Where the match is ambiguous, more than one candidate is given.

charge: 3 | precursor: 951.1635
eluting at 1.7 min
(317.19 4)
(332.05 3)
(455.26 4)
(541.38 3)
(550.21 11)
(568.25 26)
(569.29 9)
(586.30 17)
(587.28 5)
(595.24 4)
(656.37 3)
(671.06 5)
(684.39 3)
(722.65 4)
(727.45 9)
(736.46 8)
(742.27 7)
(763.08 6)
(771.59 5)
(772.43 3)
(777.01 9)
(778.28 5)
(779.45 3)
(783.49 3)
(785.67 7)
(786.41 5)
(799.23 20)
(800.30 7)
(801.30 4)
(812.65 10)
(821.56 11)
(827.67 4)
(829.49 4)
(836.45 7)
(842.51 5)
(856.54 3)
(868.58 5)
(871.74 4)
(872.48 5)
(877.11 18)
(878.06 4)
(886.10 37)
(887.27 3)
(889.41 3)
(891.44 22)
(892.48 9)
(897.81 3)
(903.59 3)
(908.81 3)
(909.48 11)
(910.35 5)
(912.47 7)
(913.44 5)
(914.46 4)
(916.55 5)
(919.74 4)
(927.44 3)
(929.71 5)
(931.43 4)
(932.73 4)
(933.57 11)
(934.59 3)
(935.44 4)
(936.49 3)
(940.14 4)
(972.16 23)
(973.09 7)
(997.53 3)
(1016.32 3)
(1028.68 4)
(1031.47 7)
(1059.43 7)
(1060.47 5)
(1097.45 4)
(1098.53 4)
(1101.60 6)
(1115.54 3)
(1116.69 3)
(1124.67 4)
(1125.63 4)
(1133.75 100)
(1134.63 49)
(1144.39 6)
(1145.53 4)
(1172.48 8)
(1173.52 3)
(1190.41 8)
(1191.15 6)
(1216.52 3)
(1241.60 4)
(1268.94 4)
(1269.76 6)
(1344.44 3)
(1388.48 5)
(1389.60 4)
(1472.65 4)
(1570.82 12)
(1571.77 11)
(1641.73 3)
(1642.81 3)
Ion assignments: y3 +GLK (317.19), y5 +DY (595.24), y6 +M[Oxidation] (742.27), y7 +G (799.23), y8 +L (912.47), y9 +M[Oxidation] (1059.43), y10 +L (1172.48), y12 +SE (1388.48), y18++ (972.16), y19++ +I (1028.68), y21++ +PL (1133.75), b7 (586.30), b10 +PLI (909.48), y16-H2O++ (886.10), b7-H2O (568.25), b10-H2O (891.44), b7-H2O M+1 (569.29), b7 M+1 (587.28), y7 M+1 (800.30), b10-H2O M+1 (892.48), b10 M+1 (910.35), y8 M+1 (913.44), y9 M+1 (1060.47), y10 M+1 (1173.52), y12 M+1 (1389.60)
Candidates, best first:
  AATAGTIPLIPGISTVSELM[Oxidation]LGM[Oxidation]DYGLK [90%]
Molecular formula: C126H211N29O41S2 | Mass error: -2.5 ppm | Intensity explained: 45% | Precursor neutral mass: 2850.469 Da | Residues whose order the peaks leave open: A1-I7, P8-L9, P11-V16, S17-E18, D24-Y25, G26-K28

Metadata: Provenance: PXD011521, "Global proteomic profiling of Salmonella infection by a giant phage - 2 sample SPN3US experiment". Protein cleavage by trypsin. Spectra were acquired on LTQ Orbitrap Velos. Fragments were measured at unit resolution, so match them within 0.5 m/z.